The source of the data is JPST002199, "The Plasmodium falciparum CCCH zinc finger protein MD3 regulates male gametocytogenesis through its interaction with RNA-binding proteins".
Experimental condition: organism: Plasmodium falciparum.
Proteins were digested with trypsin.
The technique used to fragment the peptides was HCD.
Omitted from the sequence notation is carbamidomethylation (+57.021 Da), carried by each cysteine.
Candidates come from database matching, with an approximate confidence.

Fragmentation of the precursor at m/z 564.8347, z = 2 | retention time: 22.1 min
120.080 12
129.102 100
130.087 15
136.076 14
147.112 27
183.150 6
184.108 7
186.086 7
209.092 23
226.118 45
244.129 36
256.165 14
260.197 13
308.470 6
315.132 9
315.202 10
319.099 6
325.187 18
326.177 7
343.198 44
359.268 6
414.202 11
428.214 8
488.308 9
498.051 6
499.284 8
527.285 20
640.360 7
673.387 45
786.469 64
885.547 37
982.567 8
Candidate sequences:
  DKVIGQEVIK, probability 99%
Mods: none
Mass error: -0.2 ppm
Intensity explained: 80%
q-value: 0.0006
Stretches of unproven order: D1-K2, G5-Q6
Labelled peaks: {"y1-H2O": 129.102, "y7": 786.469, "y6": 673.387, "b2-H2O": 226.118, "b3": 343.198, "y8": 885.547, "b2": 244.129, "y1": 147.112, "b3-H2O": 325.187, "y1-NH3": 130.087, "y2": 260.197, "int. GQEV": 414.202, "a3": 315.202, "y4": 488.308, "int. GQE": 315.132, "b9": 982.567, "int. IGQE": 428.214, "int. GQ": 186.086, "b3-NH3": 326.177, "y3": 359.268}